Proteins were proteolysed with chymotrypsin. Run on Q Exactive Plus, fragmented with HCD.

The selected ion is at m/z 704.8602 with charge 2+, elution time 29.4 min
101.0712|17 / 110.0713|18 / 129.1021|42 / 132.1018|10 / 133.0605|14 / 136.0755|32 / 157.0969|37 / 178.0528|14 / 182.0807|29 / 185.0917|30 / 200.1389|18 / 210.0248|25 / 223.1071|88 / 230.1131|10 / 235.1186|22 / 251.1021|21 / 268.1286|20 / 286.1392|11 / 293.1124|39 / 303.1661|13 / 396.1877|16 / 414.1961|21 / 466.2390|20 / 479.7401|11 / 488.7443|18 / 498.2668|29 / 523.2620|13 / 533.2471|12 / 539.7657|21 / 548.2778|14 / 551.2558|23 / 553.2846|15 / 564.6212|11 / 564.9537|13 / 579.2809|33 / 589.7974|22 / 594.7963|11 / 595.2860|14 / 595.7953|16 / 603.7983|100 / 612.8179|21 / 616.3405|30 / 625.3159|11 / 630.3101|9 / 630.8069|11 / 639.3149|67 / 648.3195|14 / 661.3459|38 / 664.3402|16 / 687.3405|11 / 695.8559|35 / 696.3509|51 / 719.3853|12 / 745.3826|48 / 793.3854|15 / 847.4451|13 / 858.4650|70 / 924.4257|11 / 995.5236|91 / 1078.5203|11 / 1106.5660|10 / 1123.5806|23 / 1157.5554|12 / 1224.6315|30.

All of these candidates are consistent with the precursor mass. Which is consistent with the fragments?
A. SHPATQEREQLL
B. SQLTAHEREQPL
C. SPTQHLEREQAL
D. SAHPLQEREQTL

The answer is C. Matched b and y ions stand at 3 for A, 3 for B, 20 for C and 3 for D.

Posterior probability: 0.99
Peak labels: 101.07 is imm(Q) | 110.07 is imm(H) | 132.10 is y1 | 157.10 is a2 | 185.09 is b2 | 230.11 is internal TQ | 268.13 is b3-H2O | 286.14 is b3 | 396.19 is b4-H2O | 414.20 is b4 | 466.24 is b8-H2O(2+) | 498.27 is y8(2+) | 523.26 is a5 | 533.25 is b5-H2O | 539.77 is b9(2+) | 551.26 is b5 | 553.28 is y9-H2O(2+) | 594.80 is b10-H2O(2+) | 595.29 is b10-NH3(2+) | 603.80 is b10(2+) | 612.82 is y10(2+) | 616.34 is y5 | 630.31 is b11-H2O(2+) | 630.81 is b11-NH3(2+) | 639.31 is b11(2+) | 661.35 is y11(2+) | 664.34 is b6 | 695.86 is parent-H2O(2+) | 696.35 is parent-NH3(2+) | 745.38 is y6 | 793.39 is b7 | 858.47 is y7 | 995.52 is y8 | 1078.52 is b9 | 1106.57 is y9-NH3 | 1123.58 is y9 | 1224.63 is y10